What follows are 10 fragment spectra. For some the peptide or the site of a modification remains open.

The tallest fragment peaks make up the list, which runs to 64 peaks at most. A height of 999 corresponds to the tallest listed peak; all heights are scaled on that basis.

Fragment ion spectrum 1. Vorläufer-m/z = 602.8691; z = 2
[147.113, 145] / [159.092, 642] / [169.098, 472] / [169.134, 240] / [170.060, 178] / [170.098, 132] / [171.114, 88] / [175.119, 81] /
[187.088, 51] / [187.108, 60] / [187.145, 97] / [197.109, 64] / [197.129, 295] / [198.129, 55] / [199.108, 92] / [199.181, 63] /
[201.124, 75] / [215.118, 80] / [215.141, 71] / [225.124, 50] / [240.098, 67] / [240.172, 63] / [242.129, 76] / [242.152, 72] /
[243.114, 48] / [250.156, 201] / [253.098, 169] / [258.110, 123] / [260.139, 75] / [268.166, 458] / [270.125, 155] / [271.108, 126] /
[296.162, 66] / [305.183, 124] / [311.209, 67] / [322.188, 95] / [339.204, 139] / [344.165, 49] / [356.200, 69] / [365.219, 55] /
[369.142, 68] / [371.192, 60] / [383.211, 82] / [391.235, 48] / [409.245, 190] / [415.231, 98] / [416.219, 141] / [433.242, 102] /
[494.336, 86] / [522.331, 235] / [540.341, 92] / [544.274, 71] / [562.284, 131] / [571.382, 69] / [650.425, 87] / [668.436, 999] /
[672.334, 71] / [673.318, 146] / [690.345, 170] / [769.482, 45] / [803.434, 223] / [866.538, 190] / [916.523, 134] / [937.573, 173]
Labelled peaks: 147.113: y1 | 571.382: y5 | 668.436: y6 | 769.482: y7 | 866.538: y8 | 937.573: y9 | 169.098: b2 | 268.166: b3 | 339.204: b4 | 650.425: y6-18 | 250.156: b3-18 | 240.172: a3 | 311.209: a4 | 296.162: internal PTP | 365.219: internal PVAP | 409.245: internal PPTL | 522.331: internal PPTLI
Peptide: APVAPTPPTLIK [high, 99%]
PTMs: none; Error: +0.8 ppm; Organism: Homo sapiens

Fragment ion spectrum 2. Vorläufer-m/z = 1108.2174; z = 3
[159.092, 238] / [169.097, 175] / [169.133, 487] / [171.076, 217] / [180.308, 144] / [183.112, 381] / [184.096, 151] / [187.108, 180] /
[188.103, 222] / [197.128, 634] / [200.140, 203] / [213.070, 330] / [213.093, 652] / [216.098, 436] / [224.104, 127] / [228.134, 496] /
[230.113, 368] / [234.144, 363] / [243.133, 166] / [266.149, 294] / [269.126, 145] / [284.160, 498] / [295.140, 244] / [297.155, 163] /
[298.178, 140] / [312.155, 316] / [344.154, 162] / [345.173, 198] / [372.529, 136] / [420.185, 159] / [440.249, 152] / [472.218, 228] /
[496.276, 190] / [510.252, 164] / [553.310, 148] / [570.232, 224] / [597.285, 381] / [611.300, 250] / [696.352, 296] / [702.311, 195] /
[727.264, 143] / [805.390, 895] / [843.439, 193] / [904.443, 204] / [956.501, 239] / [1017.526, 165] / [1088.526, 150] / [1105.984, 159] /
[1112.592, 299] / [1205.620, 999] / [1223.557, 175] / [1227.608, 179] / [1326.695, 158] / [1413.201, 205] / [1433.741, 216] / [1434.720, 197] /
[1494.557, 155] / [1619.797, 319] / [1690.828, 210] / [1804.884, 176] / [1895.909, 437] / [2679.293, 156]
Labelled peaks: 234.144: y2 | 510.252: y4 | 597.285: y5 | 696.352: y6 | 843.439: y7 | 956.501: y8 | 1112.592: y10 | 1227.608: y11 | 1326.695: y12 | 1895.909: y17 | 216.098: b2 | 345.173: y3-18 | 295.140: b3-18 | 188.103: a2 | 266.149: internal PVS-18 | 284.160: internal PVS | 312.155: internal PDV | 440.249: internal PDVK
Peptide: NTPVSPGSTFPDVKPDLEDVDGVLFVSFESK [fairly high, 90%]
PTMs: none; Error: +0.3 ppm; Organism: Homo sapiens

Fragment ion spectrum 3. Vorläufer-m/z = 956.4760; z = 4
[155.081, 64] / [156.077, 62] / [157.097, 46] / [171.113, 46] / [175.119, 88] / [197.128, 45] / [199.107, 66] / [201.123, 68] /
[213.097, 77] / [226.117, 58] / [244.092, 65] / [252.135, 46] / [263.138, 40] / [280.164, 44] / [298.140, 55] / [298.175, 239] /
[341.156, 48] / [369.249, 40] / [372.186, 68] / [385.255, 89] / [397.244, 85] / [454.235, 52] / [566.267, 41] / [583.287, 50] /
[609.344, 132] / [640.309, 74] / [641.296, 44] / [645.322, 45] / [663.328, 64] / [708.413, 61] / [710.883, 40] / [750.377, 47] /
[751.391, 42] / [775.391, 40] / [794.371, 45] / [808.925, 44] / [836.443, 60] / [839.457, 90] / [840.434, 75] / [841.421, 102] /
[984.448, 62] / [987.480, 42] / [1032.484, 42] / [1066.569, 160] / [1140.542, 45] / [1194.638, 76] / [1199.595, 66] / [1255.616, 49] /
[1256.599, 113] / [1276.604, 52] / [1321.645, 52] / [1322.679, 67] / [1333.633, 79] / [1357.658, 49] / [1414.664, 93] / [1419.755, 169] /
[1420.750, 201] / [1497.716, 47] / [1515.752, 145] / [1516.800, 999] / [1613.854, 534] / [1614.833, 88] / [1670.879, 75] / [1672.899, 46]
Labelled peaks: 175.119: y1 | 385.255: y3 | 609.344: y5 | 708.413: y6 | 839.457: y7 | 1194.638: y10 | 1419.755: y12 | 1516.800: y13 | 1613.854: y14 | 1670.879: y15 | 157.097: b2 | 155.081: internal GP | 201.123: internal LS | 226.117: internal QP | 244.092: internal GGE | 252.135: internal GPP | 263.138: internal VY | 280.164: internal LSP-18 | 298.175: internal LSP | 663.328: internal PPHMLS | 1420.750: y12 iso1
Peptide: GVGGEVYSQPPHMLSPQGSLMGPPPQQNLMVSHPLR [fairly high, 90%]
PTMs: none; Error: -1.4 ppm; Organism: Homo sapiens

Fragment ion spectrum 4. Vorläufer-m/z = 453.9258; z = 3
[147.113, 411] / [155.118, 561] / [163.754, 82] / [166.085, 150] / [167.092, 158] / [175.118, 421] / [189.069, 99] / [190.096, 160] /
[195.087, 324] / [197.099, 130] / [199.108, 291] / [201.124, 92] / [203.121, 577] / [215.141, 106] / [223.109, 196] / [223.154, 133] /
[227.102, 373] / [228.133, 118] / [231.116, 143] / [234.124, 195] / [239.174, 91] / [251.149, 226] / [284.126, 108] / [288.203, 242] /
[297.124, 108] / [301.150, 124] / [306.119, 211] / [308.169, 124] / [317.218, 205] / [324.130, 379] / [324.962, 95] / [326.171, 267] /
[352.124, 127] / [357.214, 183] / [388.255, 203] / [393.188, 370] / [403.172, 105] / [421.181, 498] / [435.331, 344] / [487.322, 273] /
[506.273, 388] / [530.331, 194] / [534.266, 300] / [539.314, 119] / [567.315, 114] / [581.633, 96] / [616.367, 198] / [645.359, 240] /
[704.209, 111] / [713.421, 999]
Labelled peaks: 175.118: y1 | 288.203: y2 | 530.331: y4 | 645.359: y5 | 616.367: y10^2 | 228.133: b2
Peptide: QVFIVQDLEIR [fairly high, 90%]
PTMs: none; Error: -0.2 ppm; Organism: Homo sapiens

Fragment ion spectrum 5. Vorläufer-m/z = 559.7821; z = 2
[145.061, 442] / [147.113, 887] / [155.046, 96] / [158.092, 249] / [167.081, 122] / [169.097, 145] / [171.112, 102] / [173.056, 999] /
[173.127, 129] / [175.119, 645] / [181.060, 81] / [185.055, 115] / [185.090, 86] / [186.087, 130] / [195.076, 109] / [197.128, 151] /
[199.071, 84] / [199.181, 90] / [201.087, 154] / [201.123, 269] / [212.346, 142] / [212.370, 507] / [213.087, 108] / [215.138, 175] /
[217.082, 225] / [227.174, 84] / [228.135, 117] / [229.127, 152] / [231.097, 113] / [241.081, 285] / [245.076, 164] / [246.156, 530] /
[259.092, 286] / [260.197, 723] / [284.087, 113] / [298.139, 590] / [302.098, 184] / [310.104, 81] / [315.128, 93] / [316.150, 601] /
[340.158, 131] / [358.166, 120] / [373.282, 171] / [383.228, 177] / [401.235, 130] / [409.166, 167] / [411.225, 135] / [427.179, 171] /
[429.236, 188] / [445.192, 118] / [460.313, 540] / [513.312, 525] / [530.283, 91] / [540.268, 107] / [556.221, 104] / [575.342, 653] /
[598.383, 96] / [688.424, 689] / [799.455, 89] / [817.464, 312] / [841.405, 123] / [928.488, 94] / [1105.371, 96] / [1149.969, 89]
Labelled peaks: 147.113: y1 | 260.197: y2 | 373.282: y3 | 460.313: y4 | 575.342: y5 | 688.424: y6 | 817.464: y7 | 173.056: b2 | 302.098: b3 | 799.455: y7-18 | 155.046: b2-18 | 284.087: b3-18 | 145.061: a2 | 298.139: internal LDS-18 | 316.150: internal LDS | 429.236: internal LDSL | 445.192: internal ELDS
Peptide: GDEELDSLIK [high, 99%]
PTMs: none; Error: -0.6 ppm

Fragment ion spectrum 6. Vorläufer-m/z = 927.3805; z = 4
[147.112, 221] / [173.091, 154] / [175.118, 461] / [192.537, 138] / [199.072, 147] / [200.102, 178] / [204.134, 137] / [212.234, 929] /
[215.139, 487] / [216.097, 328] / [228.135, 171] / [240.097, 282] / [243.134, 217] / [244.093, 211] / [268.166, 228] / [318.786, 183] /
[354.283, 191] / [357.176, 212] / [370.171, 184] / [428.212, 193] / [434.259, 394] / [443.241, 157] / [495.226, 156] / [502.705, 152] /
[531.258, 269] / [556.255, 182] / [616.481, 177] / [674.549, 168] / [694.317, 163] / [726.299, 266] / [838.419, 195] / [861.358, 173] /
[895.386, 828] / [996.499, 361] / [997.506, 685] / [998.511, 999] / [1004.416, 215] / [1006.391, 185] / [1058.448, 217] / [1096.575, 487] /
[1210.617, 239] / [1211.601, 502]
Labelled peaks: 175.118: y1 | 531.258: y5 | 694.317: y6 | 895.386: y9 | 1058.448: y10 | 726.299: b6 | 370.171: y3-17
Peptide: RHEGDMYNMQYSSQQQEMYNQYGGSYSGPDR [low, 60%]

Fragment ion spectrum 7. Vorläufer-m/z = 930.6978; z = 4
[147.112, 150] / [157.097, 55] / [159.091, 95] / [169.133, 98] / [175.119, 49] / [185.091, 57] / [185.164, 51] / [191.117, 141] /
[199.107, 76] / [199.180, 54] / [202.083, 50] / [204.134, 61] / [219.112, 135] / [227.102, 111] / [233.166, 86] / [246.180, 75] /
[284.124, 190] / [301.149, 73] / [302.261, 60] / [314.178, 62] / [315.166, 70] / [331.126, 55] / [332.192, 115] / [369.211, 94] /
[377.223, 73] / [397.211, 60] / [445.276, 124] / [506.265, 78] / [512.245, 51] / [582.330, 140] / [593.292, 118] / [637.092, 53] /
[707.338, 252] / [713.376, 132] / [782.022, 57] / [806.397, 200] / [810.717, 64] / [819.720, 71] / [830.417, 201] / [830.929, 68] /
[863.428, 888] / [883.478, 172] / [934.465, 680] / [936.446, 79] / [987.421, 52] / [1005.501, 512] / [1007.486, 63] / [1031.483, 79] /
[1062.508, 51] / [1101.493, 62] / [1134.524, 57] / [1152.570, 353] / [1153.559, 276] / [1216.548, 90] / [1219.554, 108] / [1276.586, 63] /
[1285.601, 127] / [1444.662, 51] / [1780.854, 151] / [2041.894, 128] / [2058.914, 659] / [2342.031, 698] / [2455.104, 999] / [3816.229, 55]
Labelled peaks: 147.112: y1 | 246.180: y2 | 377.223: y3 | 506.265: y4 | 593.292: y5 | 707.338: y6 | 863.428: y8 | 934.465: y9 | 1005.501: y10 | 1152.570: y11 | 1007.486: y28^3 | 185.091: b2 | 2058.914: b19 | 2342.031: b22 | 2455.104: b23 | 2041.894: b19-17 | 1219.554: b23-17^2 | 157.097: a2 | 191.117: internal FA-28 | 199.107: internal PE-28 | 202.083: internal NS | 219.112: internal FA | 227.102: internal PE | 284.124: internal PEG | 301.149: internal VNS | 331.126: internal NSE | 445.276: internal LIFA
Peptide: SPNCQGLM(ox)HLQGKPVCSFDPEGLIFAAGVNSEMVK [fairly high, 90%]
PTMs: oxidation on M8; Error: +0.1 ppm; Organism: Homo sapiens

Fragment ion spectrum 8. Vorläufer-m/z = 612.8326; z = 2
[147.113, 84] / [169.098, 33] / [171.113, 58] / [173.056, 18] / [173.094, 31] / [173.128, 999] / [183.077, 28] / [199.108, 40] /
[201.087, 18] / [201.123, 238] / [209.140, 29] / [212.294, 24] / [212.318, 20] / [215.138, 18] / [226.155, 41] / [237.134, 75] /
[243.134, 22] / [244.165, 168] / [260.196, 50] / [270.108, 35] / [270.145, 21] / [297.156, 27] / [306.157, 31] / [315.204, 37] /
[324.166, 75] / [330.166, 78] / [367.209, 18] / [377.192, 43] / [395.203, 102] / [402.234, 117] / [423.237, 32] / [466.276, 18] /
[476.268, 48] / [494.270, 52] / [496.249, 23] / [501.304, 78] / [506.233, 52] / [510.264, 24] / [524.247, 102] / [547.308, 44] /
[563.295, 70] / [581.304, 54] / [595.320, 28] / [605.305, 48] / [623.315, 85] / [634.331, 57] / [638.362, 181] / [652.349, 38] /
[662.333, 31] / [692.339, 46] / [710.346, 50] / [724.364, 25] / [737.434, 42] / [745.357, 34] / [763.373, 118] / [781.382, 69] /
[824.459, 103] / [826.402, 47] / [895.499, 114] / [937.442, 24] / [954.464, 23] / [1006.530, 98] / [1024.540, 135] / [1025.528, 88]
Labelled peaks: 147.113: y1 | 244.165: y2 | 315.204: y3 | 402.234: y4 | 501.304: y5 | 638.362: y6 | 737.434: y7 | 824.459: y8 | 895.499: y9 | 1024.540: y10 | 201.123: b2 | 330.166: b3 | 724.364: b7 | 226.155: y2-18 | 1006.530: y10-18 | 173.128: a2 | 169.098: internal AP | 173.094: internal EA-28 | 183.077: internal EA-18 | 201.087: internal EA | 209.140: internal VH-28 | 215.138: internal IE-28 | 237.134: internal VH | 243.134: internal IE | 306.157: internal SVH-18 | 324.166: internal SVH | 395.203: internal ASVH | 423.237: internal SVHV
Peptide: SIEASVHVSAPK [high, 99%]
PTMs: none; Error: -0.3 ppm; Organism: Homo sapiens

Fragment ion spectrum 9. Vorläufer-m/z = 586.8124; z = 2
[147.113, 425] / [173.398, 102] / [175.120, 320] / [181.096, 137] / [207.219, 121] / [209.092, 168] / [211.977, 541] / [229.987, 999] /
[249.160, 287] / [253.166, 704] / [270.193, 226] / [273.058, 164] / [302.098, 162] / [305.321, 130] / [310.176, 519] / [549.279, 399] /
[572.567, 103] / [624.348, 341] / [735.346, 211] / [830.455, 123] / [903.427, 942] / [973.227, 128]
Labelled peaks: 175.120: y1 | 549.279: y4 | 735.346: y6 | 903.427: y8 | 270.193: b2 | 624.348: b6 | 253.166: b2-17
Peptide: LRPAGEPYNR [fairly high, 90%]
PTMs: none; Error: +0.4 ppm; Organism: Homo sapiens

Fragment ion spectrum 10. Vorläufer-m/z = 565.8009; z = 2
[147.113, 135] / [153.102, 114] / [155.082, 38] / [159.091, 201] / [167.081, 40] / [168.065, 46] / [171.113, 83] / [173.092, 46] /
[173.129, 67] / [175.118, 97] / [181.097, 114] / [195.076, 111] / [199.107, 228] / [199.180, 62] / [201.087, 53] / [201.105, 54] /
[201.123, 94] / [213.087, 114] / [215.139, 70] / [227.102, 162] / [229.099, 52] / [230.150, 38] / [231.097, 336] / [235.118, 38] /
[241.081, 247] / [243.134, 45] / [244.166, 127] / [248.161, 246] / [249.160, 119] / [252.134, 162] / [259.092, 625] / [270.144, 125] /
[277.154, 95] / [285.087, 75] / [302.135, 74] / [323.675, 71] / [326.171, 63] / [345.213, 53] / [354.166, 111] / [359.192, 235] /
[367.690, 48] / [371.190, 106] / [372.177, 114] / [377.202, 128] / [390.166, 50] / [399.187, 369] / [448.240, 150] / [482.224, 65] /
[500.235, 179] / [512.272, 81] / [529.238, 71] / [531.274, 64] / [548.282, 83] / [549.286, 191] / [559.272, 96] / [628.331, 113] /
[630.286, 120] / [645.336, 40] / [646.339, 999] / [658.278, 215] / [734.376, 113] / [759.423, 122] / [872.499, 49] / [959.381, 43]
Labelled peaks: 147.113: y1 | 248.161: y2 | 377.202: y3 | 448.240: y4 | 549.286: y5 | 646.339: y6 | 323.675: y6^2 | 759.423: y7 | 872.499: y8 | 259.092: b2 | 372.177: b3 | 230.150: y2-18 | 359.192: y3-18 | 531.274: y5-18 | 628.331: y6-18 | 241.081: b2-18 | 354.166: b3-18 | 231.097: a2 | 155.082: internal TA-18 | 171.113: internal PT-28 | 173.092: internal TA | 181.097: internal PT-18 | 199.107: internal PT | 201.087: internal AE | 215.139: internal EL-28 | 243.134: internal EL | 252.134: internal PTA-18 | 270.144: internal PTA | 302.135: internal TAE | 399.187: internal PTAE | 500.235: internal PTAET
Peptide: EELLPTAETK [high, 99%]
PTMs: none; Error: +0.5 ppm; Organism: Homo sapiens

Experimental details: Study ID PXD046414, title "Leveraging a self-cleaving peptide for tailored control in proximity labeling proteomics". Species: Homo sapiens. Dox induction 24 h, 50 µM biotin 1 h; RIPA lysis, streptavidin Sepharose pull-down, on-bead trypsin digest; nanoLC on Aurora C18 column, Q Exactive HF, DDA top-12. Protease for the digest: trypsin. Instrument used: Q Exactive HF. The software merged each recognised isotope cluster into one peak at charge 1.